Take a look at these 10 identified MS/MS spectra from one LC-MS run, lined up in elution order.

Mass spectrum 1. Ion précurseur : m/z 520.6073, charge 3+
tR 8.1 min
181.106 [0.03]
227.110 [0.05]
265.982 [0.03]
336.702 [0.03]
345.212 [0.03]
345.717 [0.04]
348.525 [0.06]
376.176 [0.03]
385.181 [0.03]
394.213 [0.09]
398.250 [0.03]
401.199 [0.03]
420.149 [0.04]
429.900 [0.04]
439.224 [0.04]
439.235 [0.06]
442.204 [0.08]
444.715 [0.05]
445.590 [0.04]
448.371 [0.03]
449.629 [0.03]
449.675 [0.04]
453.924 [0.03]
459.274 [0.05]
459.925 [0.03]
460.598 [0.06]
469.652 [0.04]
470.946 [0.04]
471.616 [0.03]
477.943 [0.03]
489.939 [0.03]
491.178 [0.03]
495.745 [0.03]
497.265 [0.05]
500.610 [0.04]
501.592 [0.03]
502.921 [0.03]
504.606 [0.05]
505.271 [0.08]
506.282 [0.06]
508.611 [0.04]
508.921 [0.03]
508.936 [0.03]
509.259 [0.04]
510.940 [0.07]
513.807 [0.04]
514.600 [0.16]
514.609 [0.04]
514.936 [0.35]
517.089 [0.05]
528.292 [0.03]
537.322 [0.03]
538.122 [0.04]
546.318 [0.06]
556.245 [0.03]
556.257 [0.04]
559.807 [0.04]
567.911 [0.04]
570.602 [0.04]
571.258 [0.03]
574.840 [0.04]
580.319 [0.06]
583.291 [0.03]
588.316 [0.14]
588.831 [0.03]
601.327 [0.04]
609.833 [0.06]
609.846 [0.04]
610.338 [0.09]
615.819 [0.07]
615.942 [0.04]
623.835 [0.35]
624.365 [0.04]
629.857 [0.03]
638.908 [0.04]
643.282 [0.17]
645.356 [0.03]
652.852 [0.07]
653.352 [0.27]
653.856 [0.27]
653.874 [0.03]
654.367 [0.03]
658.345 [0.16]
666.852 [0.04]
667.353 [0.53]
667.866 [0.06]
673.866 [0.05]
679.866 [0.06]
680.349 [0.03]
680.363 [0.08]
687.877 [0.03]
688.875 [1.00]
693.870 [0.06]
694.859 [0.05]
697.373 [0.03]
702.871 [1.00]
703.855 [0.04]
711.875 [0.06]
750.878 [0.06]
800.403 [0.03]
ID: RLQRYSLSGGGASAH (secure)
Protein match: Serine/threonine-protein kinase 24 (Stk24, Q99KH8) | Residues: 417-431
Identified fragments: 702.87: b14++ | 667.35: b13++ | 514.94: p-NH3+++ | 623.84: b12++ | 643.28: y8 | 658.35: b13-H2O++ | 514.60: p-H2O+++ | 588.32: b11++ | 394.21: b6-NH3++ | 442.20: y5 | 693.87: b14-H2O++ | 227.11: y2 | 459.27: b7++ | 559.81: b10++ | 556.25: y7 | 537.32: b4-NH3 | 398.25: b3 | 385.18: y4

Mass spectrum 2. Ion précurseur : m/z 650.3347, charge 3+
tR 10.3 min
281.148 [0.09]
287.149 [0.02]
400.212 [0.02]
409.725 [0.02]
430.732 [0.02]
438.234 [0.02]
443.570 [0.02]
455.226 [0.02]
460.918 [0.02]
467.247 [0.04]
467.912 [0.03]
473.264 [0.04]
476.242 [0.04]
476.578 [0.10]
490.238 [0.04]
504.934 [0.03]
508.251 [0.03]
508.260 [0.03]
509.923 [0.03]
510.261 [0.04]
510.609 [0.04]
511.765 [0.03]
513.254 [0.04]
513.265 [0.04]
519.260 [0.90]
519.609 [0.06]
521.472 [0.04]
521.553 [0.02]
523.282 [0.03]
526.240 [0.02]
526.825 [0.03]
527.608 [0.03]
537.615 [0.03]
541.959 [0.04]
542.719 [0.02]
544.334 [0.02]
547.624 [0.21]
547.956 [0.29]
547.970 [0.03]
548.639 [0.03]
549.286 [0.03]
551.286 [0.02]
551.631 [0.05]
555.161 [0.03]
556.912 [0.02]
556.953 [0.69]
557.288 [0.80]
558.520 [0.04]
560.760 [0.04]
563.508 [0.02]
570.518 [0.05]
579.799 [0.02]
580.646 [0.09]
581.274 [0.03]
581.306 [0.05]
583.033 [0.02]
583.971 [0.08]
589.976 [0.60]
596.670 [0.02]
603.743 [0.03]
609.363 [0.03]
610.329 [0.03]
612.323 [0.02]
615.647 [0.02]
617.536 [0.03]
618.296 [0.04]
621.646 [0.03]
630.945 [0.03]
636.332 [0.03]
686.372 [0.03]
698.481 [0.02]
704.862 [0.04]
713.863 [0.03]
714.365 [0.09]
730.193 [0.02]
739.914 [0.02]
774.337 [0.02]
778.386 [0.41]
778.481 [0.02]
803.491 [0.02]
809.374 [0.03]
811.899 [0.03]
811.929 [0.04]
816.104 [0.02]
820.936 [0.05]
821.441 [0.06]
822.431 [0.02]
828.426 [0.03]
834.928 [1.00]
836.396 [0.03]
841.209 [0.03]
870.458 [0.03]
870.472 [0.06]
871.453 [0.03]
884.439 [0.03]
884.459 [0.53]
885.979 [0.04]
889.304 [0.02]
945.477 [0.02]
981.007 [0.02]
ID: FRENAKAKTDHGAEIVY (probable)
Protein match: Microtubule-associated protein tau (Mapt, P10637) | Residues: 670-686
Identified fragments: 834.93: b15++ | 884.46: b16++ | 778.39: b14++ | 281.15: y2 | 581.31: b10++ | 704.86: b13-H2O++ | 618.30: b5 | 473.26: b8++ | 713.86: b13++ | 523.28: y4 | 400.21: b7-H2O++ | 287.15: b2-NH3

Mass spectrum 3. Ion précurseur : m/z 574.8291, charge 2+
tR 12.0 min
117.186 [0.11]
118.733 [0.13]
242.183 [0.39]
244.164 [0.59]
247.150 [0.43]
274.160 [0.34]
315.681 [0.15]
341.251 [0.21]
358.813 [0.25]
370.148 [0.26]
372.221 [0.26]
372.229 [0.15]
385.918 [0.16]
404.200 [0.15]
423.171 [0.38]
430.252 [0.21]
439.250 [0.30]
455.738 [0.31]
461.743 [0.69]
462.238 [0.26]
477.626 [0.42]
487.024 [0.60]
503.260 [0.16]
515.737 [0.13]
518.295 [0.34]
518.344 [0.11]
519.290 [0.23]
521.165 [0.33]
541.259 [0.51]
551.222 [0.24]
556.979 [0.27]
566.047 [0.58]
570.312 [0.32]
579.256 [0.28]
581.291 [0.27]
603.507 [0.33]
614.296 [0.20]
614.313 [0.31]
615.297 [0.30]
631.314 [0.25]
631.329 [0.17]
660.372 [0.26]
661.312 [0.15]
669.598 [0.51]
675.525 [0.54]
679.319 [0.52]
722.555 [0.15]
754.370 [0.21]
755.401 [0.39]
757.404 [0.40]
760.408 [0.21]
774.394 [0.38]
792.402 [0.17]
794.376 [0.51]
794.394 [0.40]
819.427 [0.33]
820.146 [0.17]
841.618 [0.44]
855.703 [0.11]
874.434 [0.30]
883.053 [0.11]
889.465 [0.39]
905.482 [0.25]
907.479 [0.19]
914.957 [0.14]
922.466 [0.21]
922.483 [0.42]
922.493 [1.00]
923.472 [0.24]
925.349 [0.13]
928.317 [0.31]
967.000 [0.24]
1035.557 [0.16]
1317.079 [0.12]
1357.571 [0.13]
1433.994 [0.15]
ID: ILKYQMQPK (secure)
Protein match: Lambda-crystallin homolog (Cryl1, Q99KP3) | Residues: 311-319
Identified fragments: 461.74: y7++ | 244.16: y2 | 922.48: y7 | 794.39: y6 | 518.30: y8++ | 372.22: y3 | 905.48: b7 | 760.41: b6-NH3 | 614.30: y5-NH3 | 631.33: y5 | 503.26: y4 | 1035.56: y8 | 518.34: b4

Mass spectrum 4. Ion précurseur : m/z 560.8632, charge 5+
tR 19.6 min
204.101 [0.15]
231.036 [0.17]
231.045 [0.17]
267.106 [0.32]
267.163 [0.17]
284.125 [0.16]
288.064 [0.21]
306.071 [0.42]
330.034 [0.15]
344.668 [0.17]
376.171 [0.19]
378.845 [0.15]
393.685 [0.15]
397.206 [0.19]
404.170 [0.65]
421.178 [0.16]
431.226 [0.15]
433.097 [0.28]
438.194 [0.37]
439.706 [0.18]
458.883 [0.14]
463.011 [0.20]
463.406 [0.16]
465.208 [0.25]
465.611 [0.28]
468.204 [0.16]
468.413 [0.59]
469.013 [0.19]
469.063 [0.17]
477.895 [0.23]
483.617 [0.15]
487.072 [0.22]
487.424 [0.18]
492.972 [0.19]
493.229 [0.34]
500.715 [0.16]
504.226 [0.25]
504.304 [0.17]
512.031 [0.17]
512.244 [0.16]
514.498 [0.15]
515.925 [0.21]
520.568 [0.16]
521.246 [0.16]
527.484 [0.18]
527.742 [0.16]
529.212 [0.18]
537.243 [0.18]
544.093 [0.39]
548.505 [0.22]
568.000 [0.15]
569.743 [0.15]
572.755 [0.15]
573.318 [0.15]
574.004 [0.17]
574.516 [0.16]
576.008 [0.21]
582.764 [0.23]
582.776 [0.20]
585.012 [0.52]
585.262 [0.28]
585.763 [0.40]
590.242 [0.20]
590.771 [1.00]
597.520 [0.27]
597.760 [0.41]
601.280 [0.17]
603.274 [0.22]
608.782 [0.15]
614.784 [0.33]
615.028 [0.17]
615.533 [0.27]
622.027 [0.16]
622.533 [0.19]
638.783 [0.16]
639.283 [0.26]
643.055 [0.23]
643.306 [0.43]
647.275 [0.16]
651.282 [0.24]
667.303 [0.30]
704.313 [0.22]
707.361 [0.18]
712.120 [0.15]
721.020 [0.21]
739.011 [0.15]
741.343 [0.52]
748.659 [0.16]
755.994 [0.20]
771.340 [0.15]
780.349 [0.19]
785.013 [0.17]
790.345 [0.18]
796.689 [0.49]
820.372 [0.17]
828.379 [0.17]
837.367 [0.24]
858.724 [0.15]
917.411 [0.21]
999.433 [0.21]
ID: [Acetyl]-SHHWGYSKHNGPENWHKDFPIAN (probable)
Identified fragments: 404.17: b3 | 267.11: b2 | 667.30: b11++ | 504.23: b8-H2O++ | 837.37: b14++ | 590.24: b4 | 376.17: a3 | 397.21: y4-NH3 | 780.35: b13++ | 828.38: b14-H2O++ | 520.57: b13+++ | 647.28: b5 | 638.78: b10++ | 204.10: y2 | 572.76: b9-H2O++ | 771.34: b13-H2O++

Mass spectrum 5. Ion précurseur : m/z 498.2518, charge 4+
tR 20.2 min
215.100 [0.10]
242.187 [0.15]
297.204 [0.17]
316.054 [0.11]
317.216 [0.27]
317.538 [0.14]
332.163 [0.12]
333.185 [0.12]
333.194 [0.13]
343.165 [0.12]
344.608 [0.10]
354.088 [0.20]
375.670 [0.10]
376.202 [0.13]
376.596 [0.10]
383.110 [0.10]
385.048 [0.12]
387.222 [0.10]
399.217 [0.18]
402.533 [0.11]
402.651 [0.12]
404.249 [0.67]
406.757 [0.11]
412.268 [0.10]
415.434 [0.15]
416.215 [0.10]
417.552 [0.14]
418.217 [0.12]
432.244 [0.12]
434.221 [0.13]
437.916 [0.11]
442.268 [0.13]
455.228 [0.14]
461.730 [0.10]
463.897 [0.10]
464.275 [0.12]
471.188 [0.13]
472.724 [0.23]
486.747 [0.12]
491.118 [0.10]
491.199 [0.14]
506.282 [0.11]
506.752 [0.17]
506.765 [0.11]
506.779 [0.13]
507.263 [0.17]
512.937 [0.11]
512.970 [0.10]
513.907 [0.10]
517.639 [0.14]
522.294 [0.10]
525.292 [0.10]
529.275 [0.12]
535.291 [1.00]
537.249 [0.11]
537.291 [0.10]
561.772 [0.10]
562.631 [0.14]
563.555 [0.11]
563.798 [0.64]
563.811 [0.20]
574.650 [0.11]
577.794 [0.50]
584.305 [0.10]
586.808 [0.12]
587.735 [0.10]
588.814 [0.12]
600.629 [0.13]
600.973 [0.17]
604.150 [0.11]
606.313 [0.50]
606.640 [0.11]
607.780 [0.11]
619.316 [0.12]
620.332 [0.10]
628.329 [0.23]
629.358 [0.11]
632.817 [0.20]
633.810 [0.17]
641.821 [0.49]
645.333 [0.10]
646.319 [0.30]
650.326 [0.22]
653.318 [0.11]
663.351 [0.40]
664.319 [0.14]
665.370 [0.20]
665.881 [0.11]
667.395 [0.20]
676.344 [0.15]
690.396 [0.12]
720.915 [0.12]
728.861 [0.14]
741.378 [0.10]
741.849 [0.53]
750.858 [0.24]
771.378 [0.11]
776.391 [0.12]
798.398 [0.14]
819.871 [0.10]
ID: [Acetyl]-MDEDKGKRDPIQMSLKG (probable)
Protein match: Amino acid transporter heavy chain SLC3A1 (Slc3a1, Q91WV7) | Residues: 1-17
Identified fragments: 535.29: y5 | 404.25: y4 | 606.31: y16+++ | 663.35: y6 | 646.32: y6-NH3 | 317.22: y3 | 665.37: y12++ | 563.81: y10-H2O++ | 664.32: b11++ | 332.16: internal MSL | 607.78: b10++ | 645.33: y6-H2O | 387.22: y4-NH3

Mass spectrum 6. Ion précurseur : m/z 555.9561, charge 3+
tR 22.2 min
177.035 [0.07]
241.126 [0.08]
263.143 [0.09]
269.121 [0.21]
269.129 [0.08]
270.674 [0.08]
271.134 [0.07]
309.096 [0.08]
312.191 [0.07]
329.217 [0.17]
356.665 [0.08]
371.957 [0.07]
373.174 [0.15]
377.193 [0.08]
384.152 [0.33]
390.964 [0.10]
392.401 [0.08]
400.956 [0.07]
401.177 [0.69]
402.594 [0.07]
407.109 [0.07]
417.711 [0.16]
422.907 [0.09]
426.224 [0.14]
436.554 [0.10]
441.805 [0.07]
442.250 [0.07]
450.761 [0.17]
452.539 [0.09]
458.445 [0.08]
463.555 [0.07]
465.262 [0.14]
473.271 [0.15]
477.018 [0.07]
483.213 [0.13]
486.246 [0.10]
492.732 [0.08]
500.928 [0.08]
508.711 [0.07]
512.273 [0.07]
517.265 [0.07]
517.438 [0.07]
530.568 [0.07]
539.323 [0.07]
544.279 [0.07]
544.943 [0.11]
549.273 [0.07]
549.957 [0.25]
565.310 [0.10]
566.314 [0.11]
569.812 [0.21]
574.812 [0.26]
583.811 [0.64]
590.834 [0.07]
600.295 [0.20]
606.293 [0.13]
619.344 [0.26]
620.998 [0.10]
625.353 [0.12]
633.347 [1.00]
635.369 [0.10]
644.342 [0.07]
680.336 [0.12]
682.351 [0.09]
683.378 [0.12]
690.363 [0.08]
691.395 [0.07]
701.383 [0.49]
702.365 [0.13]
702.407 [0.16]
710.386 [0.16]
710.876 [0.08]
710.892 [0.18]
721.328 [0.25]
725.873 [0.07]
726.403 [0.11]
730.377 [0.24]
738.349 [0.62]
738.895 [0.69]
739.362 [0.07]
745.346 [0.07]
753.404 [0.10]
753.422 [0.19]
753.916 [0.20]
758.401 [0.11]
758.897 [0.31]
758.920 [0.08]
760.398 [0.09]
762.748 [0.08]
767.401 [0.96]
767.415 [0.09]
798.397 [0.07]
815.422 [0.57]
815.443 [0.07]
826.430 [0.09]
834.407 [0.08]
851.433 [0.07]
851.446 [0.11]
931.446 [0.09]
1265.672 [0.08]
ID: SKIGSLDNITHVPGGGN (secure)
Protein match: Microtubule-associated protein tau (Mapt, P10637) | Residues: 644-660
Identified fragments: 633.35: b12++ | 767.40: b16++ | 738.90: b15++ | 401.18: y5 | 583.81: b11++ | 738.35: y8 | 815.42: b8 | 701.38: b7 | 384.15: y5-NH3 | 758.90: b16-NH3++ | 574.81: b11-H2O++ | 721.33: y8-NH3 | 549.96: p-H2O+++ | 730.38: b15-NH3++ | 710.89: b14++ isotope | 329.22: b3 | 417.71: y9-NH3++ | 710.39: b14++ | 373.17: internal GSLD | 473.27: b5 | 426.22: y9++ | 483.21: y6-NH3 | 683.38: b7-H2O | 758.40: b16-H2O++ | 834.41: y9-NH3 | 1265.67: b12 | 312.19: b3-NH3 | 798.40: b8-NH3 | 725.87: y15++ | 851.43: y9

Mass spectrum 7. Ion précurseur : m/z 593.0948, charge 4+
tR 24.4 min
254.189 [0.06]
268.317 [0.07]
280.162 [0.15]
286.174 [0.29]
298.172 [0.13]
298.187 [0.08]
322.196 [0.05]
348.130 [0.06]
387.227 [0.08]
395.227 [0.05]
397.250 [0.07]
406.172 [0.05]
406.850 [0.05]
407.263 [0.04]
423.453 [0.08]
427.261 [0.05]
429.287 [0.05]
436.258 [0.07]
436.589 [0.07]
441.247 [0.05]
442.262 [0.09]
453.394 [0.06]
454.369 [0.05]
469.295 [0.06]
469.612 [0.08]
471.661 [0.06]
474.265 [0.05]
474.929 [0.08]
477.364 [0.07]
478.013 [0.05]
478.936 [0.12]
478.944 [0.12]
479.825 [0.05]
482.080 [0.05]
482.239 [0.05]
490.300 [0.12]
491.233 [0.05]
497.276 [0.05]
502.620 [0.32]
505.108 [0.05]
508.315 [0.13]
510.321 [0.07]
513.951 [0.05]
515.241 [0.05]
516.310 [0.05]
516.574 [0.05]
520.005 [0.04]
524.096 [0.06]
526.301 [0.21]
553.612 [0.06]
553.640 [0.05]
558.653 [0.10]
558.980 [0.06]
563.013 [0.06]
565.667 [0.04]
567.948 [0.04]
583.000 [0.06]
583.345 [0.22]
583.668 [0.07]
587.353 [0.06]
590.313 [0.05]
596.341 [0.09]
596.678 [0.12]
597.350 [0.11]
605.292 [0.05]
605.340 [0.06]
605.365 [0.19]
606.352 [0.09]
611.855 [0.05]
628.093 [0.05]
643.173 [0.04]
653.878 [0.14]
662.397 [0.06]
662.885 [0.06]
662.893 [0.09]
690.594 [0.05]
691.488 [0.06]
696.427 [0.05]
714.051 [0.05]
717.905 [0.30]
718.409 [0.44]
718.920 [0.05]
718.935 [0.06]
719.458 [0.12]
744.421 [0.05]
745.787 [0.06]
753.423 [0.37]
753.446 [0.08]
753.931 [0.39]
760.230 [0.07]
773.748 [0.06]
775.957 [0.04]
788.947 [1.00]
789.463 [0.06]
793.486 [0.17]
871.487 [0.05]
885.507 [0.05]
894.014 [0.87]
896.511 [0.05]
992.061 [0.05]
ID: ATKKSATKPQPAPQAAPIPVTPIG (secure)
Protein match: Lipoma-preferred partner homolog (Lpp, Q8BFW7) | Residues: 175-198
Identified fragments: 788.95: b16++ | 894.01: b18++ | 718.41: b14++ isotope | 753.93: b15++ isotope | 753.42: b15++ | 502.62: b15+++ | 717.91: b14++ | 286.17: y3 | 583.35: y6 | 526.30: b16+++ | 605.37: internal PIPVTP | 793.49: y8 | 653.88: b13++ | 508.32: internal PIPVT | 478.94: b14+++ | 596.68: b18+++ isotope | 558.65: b17+++ | 596.34: b18+++ | 387.23: y4 | 436.59: b13+++ isotope | 436.26: b13+++ | 605.34: b12++ | 587.35: b6 | 885.51: b18-NH3++ | 395.23: internal PVTP | 429.29: b4 | 992.06: b20++ | 516.31: b5 | 896.51: b9-NH3 | 696.43: y7 | 744.42: b15-H2O++ | 407.26: internal PIPV

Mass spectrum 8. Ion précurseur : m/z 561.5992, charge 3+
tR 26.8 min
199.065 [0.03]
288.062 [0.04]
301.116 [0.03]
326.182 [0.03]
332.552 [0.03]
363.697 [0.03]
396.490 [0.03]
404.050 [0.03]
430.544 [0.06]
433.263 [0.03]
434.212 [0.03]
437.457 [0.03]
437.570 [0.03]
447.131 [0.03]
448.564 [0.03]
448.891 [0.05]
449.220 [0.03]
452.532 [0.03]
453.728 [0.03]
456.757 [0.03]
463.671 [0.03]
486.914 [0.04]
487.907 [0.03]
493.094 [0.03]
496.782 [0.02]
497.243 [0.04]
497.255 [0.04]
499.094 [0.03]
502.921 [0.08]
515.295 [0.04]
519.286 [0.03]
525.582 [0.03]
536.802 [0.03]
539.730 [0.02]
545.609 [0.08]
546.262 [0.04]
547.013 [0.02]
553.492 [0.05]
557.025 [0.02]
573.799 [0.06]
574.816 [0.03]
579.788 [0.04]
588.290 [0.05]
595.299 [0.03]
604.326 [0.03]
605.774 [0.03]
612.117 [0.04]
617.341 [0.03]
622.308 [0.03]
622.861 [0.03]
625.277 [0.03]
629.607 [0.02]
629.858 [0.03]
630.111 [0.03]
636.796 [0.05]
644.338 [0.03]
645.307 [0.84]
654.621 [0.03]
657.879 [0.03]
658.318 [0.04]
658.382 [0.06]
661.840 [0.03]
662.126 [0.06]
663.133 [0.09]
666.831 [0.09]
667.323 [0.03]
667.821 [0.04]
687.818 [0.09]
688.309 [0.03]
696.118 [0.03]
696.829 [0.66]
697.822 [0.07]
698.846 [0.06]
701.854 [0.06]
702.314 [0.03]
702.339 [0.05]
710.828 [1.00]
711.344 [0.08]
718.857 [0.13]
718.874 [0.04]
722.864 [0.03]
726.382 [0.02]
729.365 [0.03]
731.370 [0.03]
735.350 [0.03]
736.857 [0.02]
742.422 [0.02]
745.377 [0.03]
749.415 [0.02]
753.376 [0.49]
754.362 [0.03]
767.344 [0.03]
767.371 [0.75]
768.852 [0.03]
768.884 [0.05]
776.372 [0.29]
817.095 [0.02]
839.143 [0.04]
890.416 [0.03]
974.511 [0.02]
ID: MDNYRIPRENMLM (secure)
Identified fragments: 710.83: b11++ | 645.31: b10++ | 767.37: b12++ | 776.37: y12++ | 718.86: y11++ | 636.80: b10-NH3++ | 588.29: b9++ | 661.84: y10++ | 702.31: b11-NH3++ | 890.42: b7 | 434.21: internal NYR

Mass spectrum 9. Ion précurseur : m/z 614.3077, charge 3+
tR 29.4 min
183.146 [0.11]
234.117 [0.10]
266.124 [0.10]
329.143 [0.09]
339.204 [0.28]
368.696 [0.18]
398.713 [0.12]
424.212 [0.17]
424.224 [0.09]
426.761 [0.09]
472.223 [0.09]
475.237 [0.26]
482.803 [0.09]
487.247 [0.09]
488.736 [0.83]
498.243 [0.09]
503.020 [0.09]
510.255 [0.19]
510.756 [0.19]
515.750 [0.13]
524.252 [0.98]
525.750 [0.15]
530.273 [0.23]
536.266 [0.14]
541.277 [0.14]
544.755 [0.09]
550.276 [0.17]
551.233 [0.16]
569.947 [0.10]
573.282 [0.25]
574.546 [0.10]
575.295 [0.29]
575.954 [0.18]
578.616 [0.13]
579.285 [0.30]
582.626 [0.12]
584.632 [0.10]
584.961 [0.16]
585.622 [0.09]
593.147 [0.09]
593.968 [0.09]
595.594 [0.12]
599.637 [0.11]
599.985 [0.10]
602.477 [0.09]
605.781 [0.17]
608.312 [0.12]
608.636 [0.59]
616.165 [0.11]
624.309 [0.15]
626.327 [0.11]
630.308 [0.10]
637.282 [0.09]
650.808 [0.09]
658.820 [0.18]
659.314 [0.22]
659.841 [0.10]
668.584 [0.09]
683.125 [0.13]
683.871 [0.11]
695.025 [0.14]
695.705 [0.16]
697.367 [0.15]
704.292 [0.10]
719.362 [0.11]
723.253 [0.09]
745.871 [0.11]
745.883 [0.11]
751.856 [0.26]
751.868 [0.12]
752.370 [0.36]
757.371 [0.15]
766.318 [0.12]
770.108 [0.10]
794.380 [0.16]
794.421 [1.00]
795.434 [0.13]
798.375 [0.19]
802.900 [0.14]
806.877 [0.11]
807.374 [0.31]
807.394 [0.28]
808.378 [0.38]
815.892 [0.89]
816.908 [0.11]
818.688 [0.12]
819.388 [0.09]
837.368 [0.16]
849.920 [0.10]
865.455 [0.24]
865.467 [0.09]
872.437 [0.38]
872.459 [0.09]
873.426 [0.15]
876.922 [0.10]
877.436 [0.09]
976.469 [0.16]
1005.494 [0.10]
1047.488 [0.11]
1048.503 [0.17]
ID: PIQWGHQEAPAKFNFA (secure)
Protein match: Acyl-coenzyme A synthetase ACSM2, mitochondrial (Acsm2, Q8K0L3) | Residues: 32-47
Identified fragments: 794.42: y7 | 524.25: b9++ | 815.89: y14++ | 488.74: b8++ | 608.64: p-NH3+++ | 872.44: y15++ | 807.37: y14-NH3++ | 339.20: b3 | 865.46: y8 | 658.82: y12++ | 424.21: b7++ | 794.38: b14-NH3++ | 976.47: b8 | 697.37: y6 | 802.90: b14++ | 515.75: b9-NH3++ | 751.87: y13++ | 608.31: p-H2O+++ | 745.88: b13++ | 806.88: y14-H2O++ | 626.33: y5 | 183.15: a2 | 1047.49: b9 | 719.36: b6 | 266.12: internal HQ | 630.31: y11++ | 498.24: y4

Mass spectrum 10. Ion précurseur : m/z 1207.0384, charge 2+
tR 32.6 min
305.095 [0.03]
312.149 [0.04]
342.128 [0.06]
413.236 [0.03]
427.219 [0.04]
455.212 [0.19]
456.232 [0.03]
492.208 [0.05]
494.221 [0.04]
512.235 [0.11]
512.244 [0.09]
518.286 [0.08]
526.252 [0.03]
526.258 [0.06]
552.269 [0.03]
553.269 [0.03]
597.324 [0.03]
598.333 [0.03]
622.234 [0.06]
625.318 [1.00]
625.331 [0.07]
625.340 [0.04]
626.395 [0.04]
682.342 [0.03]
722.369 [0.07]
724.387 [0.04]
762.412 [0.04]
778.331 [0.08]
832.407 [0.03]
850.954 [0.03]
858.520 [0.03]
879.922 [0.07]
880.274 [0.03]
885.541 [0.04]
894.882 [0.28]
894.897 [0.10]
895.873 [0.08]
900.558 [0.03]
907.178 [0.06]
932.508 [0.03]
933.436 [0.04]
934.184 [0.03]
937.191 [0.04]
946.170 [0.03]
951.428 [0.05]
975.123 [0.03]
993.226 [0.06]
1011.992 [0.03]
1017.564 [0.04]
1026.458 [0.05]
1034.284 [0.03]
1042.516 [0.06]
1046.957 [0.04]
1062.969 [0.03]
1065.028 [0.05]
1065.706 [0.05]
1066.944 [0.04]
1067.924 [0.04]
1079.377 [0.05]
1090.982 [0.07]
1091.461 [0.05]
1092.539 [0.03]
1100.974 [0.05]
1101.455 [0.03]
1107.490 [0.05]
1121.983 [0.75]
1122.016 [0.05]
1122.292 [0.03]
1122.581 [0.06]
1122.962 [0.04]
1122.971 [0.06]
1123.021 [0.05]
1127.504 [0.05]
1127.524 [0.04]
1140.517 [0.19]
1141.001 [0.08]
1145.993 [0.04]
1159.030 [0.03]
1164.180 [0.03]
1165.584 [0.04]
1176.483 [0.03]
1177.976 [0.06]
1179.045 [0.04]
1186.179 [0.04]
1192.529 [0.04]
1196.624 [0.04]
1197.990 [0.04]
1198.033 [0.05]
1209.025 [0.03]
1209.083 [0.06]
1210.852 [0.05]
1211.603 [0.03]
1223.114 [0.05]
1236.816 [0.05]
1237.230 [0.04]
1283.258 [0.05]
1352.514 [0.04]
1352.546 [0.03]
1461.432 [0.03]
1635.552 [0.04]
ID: AVPDEIPPLEGDEDASRMEEVD (secure)
Protein match: Heat shock protein HSP 90-beta (Hsp90ab1, P11499) | Residues: 703-724
Identified fragments: 625.32: b6 | 1121.98: y20++ | 894.88: y16++ | 455.21: internal PDEI | 1140.52: b21++ | 512.24: b5 | 778.33: y6 | 1090.98: b20++ | 722.37: b7 | 342.13: internal PDE | 622.23: y5 | 1198.03: p-H2O++ | 951.43: y17++ | 1026.46: b19++ | 494.22: b5-H2O | 1352.51: y12 | 932.51: b9 | 597.32: a6

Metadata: The sample material stems from Mus musculus. Conditions of this sample: material: kidney; extract: endogenous peptide extract. Prep note: protease digestion skipped. Mass spectrometer: timsTOF HT.